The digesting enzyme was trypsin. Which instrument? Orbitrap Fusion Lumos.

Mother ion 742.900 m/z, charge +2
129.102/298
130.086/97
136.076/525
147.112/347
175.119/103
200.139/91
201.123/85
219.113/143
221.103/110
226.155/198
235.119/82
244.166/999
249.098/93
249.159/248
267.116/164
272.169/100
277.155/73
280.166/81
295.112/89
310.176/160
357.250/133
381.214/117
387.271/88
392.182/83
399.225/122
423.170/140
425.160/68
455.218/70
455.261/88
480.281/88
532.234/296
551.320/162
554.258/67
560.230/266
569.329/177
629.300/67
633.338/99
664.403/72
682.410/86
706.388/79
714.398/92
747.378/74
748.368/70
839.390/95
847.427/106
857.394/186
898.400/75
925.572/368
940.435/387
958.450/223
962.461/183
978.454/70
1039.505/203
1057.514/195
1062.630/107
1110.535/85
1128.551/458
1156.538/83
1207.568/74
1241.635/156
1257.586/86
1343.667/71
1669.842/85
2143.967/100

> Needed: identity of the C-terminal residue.
Lysine, written K.

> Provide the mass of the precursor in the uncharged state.
1483.785 Da, i.e. (m/z − 1.00728) × 2.

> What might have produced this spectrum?
YMQHPTVTVALPK - 0.99

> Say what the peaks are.
- y1-H2O, 129.10
- y1-NH3, 130.09
- imm Y, 136.08
- y1, 147.11
- internal-TV, 201.12
- y2-H2O, 226.16
- internal-HP, 235.12
- y2, 244.17
- a2, 267.12
- b2, 295.11
- y3, 357.25
- internal-PTVT, 399.23
- b3, 423.17
- a4, 532.23
- b4, 560.23
- internal-PTVTVA, 569.33
- b7-H2O, 839.39
- b7, 857.39
- y9, 925.57
- b8-H2O, 940.44
- b8, 958.45
- b9-H2O, 1039.51
- b9, 1057.51
- y10, 1062.63
- b10-H2O, 1110.54
- b10, 1128.55
- b11, 1241.64

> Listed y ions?
y1, y2, y3, y9 and y10.